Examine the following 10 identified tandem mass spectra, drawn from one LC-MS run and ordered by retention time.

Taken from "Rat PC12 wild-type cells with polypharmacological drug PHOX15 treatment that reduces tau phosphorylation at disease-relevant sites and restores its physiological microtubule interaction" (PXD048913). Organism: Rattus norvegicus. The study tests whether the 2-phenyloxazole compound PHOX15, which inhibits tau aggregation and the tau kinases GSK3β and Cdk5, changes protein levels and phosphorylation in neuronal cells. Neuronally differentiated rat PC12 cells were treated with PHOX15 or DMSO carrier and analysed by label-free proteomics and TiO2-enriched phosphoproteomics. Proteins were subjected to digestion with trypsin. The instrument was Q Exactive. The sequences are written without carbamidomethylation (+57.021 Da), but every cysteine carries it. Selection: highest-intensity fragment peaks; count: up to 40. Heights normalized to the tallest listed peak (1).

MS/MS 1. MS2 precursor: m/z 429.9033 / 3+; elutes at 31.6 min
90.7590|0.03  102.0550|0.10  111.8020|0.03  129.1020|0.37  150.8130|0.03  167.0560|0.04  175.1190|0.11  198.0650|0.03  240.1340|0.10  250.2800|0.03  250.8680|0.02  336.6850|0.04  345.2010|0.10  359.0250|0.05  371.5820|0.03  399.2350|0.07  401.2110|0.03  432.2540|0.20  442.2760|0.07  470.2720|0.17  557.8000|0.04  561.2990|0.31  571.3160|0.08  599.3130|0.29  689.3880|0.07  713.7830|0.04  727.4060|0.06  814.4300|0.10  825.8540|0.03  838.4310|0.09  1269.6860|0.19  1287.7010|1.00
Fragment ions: 175.1190: y1+, 432.2540: y3+, 561.2990: y4+, 689.3880: y5+, 345.2010: y5++, 599.3130: b5+, 727.4060: b6+, 336.6850: y5-NH3++, 838.4310: b7-H2O+, 102.0550: immonium E
ID: IPNHHKEEKR (0.90)
Formula: C55H90N20O16
Monoisotopic mass: 1286.6844 Da
Error: +2.9 ppm
Bonds covered: 4 of 9

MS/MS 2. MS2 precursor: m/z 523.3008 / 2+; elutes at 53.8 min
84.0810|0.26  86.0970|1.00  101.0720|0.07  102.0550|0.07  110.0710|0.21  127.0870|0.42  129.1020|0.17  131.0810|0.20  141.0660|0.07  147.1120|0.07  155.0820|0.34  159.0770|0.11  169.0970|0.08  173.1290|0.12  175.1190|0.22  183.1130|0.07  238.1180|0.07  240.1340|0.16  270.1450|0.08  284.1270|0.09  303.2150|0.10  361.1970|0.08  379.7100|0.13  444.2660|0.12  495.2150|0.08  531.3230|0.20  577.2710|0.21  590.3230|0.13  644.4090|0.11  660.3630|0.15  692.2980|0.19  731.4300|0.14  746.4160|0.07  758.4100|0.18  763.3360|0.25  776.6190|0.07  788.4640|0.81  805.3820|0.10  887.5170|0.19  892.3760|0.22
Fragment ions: 147.1120: y1+, 303.2150: y2+, 531.3230: y4+, 644.4090: y5+, 731.4300: y6+, 788.4640: y7+, 887.5170: y8+, 444.2660: y8++, 159.0770: b2+, 129.1020: y1-H2O+, 141.0660: b2-H2O+, 240.1340: b3-H2O+, 131.0810: a2+, 84.0810: immonium K-NH3, 86.0970: immonium L/I
ID: GTVGSILDRK (0.90)
Formula: C44H80N14O15
Monoisotopic mass: 1044.5928 Da
Error: -5.5 ppm
Bonds covered: 7 of 9
Likely co-fragmented peptide: GPEADSEWR (2+, m/z 523.73): 155.0820: b2+, 175.1190: y1+, 361.1970: y2+, 577.2710: y4+, 692.2980: y5+, 763.3360: y6+, 892.3760: y7+

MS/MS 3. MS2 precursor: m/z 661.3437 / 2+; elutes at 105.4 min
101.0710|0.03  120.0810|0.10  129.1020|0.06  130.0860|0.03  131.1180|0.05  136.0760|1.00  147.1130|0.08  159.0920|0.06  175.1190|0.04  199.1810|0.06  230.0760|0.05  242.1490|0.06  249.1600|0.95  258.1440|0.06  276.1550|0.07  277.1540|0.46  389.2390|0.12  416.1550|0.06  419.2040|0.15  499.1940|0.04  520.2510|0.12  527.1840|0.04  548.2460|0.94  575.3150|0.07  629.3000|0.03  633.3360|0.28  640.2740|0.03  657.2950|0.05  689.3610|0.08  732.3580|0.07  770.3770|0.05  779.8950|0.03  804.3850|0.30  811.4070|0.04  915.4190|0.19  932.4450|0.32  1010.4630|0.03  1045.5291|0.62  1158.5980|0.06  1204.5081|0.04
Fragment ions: 147.1130: y1+, 276.1550: y2+, 389.2390: y3+, 575.3150: y4+, 689.3610: y5+, 804.3850: y6+, 932.4450: y7+, 1045.5291: y8+, 277.1540: b2+, 129.1020: y1-H2O+, 130.0860: y1-NH3+, 258.1440: y2-H2O+, 249.1600: a2+, 230.0760: DN internal, 242.1490: LQ internal, 416.1550: DNW internal, 101.0710: immonium Q, 136.0760: immonium Y, 159.0920: immonium W
ID: YLLQDNWLEK (0.99)
Formula: C62H92N14O18
Monoisotopic mass: 1320.6714 Da
Error: +1.1 ppm
Bonds covered: 8 of 9

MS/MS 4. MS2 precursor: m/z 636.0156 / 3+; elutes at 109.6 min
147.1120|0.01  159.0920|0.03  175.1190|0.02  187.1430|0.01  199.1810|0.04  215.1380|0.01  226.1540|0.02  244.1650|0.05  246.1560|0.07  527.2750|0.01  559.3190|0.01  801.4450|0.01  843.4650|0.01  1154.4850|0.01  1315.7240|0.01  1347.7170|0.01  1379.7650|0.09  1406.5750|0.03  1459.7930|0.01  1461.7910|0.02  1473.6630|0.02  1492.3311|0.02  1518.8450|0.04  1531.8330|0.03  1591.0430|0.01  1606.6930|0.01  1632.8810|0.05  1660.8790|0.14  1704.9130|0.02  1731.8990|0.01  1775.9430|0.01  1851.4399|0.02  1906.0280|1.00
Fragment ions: 175.1190: y1+, 246.1560: y2+, 559.3190: y5+, 801.4450: y7+, 1379.7650: y12+, 527.2750: b4+, 1347.7170: b11+, 1531.8330: b13+, 1660.8790: b14+, 1518.8450: y13-NH3+, 1704.9130: y14-NH3+, 1775.9430: y15-NH3+, 1632.8810: a14+, 1906.0280: p+, 159.0920: immonium W
ID: [+42.0106]-AAWRPPRVEELLAEAR (0.90)
Formula: C85H136N26O24
Monoisotopic mass: 1905.0221 Da
Error: +1.5 ppm
Bonds covered: 6 of 15

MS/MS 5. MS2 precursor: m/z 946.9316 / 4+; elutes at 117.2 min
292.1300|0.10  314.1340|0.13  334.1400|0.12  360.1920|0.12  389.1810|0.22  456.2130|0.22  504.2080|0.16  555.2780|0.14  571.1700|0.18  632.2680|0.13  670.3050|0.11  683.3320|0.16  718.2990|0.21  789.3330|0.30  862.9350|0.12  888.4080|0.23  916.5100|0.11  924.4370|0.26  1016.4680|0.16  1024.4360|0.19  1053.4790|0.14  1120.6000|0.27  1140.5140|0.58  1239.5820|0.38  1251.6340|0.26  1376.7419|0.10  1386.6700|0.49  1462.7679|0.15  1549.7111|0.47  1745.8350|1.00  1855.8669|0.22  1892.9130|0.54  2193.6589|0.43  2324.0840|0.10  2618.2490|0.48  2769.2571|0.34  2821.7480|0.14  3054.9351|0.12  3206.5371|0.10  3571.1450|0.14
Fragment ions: 924.4370: y8+, 1053.4790: y9+, 1140.5140: y10+, 1239.5820: y11+, 1549.7111: y13+, 1745.8350: y15+, 2769.2571: y23+, 334.1400: b3+, 718.2990: b7+, 789.3330: b8+, 888.4080: b9+, 1016.4680: b10+, 1855.8669: y16-H2O+, 292.1300: YQ internal, 314.1340: PDT internal, 360.1920: PVY internal, 389.1810: QPY internal, 504.2080: PYQD internal, 555.2780: PDTAAV internal, 632.2680: PYQDQ internal
ID: AFDPDTAAVQPYQDQTYQPVYFVSESFNDAKDK (0.90)
Formula: C171H242N40O58
Monoisotopic mass: 3783.7217 Da
Error: -6.4 ppm
Bonds covered: 11 of 32

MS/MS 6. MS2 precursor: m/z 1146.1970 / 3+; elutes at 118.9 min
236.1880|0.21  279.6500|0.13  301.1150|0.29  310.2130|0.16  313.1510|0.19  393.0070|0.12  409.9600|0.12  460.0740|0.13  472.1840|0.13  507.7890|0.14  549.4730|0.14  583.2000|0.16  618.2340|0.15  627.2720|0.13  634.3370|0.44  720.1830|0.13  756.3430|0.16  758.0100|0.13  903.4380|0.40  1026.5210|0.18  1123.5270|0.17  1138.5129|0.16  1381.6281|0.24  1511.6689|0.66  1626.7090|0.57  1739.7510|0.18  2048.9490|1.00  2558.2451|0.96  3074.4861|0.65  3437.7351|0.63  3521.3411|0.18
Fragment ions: 634.3370: y6+, 903.4380: y9+, 1511.6689: y14+, 756.3430: y14++, 1626.7090: y15+, 301.1150: b3+, 618.2340: b6+, 310.2130: VPL internal, 313.1510: PNT internal
ID: DANSTEFDPNTPVPLVIDMPEHNPGDLGGTMR (0.90)
Formula: C146H226N40O52S2
Monoisotopic mass: 3435.5711 Da
Error: -0.6 ppm
Bonds covered: 6 of 31

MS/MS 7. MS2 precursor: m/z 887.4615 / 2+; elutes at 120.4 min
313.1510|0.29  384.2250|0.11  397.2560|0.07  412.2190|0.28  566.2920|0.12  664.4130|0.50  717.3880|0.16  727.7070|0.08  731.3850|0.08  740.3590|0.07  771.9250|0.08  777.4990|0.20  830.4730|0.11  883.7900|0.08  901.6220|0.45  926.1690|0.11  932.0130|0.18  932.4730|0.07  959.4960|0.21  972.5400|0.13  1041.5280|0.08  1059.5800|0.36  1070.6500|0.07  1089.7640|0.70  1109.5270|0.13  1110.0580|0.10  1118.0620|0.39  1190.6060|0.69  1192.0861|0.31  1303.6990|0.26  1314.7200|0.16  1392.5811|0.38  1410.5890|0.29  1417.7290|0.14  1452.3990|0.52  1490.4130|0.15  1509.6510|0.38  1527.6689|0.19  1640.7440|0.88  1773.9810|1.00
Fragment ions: 717.3880: y6+, 830.4730: y7+, 972.5400: y9+, 1059.5800: y10+, 1190.6060: y11+, 1303.6990: y12+, 1417.7290: y13+, 566.2920: b5-H2O+
ID: EQVNLMSAAISELNVR (0.90)
Formula: C74H128N22O26S
Monoisotopic mass: 1772.9091 Da
Error: -0.4 ppm
Bonds covered: 7 of 15
Likely co-fragmented peptide: AYFQQHGCTFTSVIPTNVFGPYDNFNIEDGHVLPGLIHK (5+, m/z 887.43): 397.2560: y3+, 664.4130: y6+, 777.4990: y7+, 1070.6500: y10+, 1314.7200: y12+, 1527.6689: b13+, 1640.7440: b14+

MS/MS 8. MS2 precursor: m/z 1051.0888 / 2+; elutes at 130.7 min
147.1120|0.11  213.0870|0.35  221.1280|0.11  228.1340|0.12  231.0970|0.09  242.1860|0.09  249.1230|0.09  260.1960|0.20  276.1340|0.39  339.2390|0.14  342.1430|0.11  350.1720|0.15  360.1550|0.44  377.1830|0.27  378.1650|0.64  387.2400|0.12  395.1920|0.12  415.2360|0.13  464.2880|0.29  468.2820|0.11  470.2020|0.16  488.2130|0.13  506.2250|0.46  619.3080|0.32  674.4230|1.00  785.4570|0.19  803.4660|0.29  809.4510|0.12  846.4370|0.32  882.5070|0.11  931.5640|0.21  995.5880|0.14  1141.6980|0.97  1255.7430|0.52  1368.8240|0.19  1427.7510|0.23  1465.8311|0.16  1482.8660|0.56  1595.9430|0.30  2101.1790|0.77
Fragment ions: 147.1120: y1+, 260.1960: y2+, 464.2880: y4+, 674.4230: y6+, 803.4660: y7+, 931.5640: y8+, 1141.6980: y10+, 1255.7430: y11+, 1368.8240: y12+, 1482.8660: y13+, 1595.9430: y14+, 231.0970: b2+, 378.1650: b3+, 506.2250: b4+, 619.3080: b5+, 846.4370: b7+, 1427.7510: b12+, 242.1860: y2-H2O+, 785.4570: y7-H2O+, 1465.8311: y13-NH3+, 213.0870: b2-H2O+, 360.1550: b3-H2O+, 488.2130: b4-H2O+, 350.1720: a3+, 2101.1790: p+, 221.1280: TF-CO internal, 228.1340: IN internal, 249.1230: TF internal, 276.1340: FQ internal, 339.2390: PLK internal, 377.1830: TFQ internal, 415.2360: PLGF internal, 468.2820: PLKE internal
ID: [+42.0106]-STFQINLNPLKEPLGFIK (0.99)
Formula: C99H157N23O27
Monoisotopic mass: 2100.1619 Da
Error: +0.5 ppm
Bonds covered: 13 of 17

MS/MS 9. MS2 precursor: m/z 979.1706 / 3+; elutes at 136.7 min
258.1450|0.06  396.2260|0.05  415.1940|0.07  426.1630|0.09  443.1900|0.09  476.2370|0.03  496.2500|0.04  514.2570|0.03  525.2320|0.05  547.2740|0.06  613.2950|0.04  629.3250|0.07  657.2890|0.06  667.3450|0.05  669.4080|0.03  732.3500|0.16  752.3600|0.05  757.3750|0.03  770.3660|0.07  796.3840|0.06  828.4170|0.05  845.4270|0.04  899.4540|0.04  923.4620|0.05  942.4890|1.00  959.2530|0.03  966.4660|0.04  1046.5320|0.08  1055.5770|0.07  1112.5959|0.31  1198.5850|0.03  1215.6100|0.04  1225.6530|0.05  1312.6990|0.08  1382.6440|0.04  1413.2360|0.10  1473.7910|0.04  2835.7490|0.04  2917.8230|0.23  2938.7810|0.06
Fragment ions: 476.2370: y4+, 547.2740: y5+, 732.3500: y7+, 845.4270: y8+, 942.4890: y9+, 1055.5770: y10+, 1112.5959: y11+, 1312.6990: y13+, 443.1900: b5+, 657.2890: b7+, 770.3660: b8+, 1382.6440: b14+, 258.1450: y2-H2O+, 828.4170: y8-NH3+, 1046.5320: y20-NH3++, 426.1630: b5-NH3+, 525.2320: b6-NH3+, 752.3600: b8-H2O+, 415.1940: a5+, 396.2260: PLGQ internal
ID: NGDGVVDIGELQQGLQSLGIPLGQAAEEK (0.90)
Formula: C125H207N35O46
Monoisotopic mass: 2934.4934 Da
Error: -1.2 ppm
Bonds covered: 12 of 28

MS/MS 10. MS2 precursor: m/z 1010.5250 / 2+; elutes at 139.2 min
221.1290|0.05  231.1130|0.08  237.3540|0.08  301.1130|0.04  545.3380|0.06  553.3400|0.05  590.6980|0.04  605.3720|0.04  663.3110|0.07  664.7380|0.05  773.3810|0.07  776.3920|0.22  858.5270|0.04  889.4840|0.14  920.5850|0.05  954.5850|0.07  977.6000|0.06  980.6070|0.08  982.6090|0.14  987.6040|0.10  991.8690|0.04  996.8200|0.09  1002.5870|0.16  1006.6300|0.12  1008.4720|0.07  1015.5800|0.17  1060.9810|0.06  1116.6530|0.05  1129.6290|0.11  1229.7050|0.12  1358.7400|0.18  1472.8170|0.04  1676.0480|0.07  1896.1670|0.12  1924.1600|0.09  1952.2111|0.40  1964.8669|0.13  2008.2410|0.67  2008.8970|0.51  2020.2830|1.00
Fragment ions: 663.3110: y5+, 776.3920: y6+, 889.4840: y7+, 1002.5870: y8+, 1229.7050: y10+, 1358.7400: y11+, 231.1130: b2-H2O+, 221.1290: a2+
ID: FTANDLENLLLLNDTWK (0.90)
Formula: C92H142N22O29
Monoisotopic mass: 2019.0313 Da
Error: +2.0 ppm
Bonds covered: 6 of 16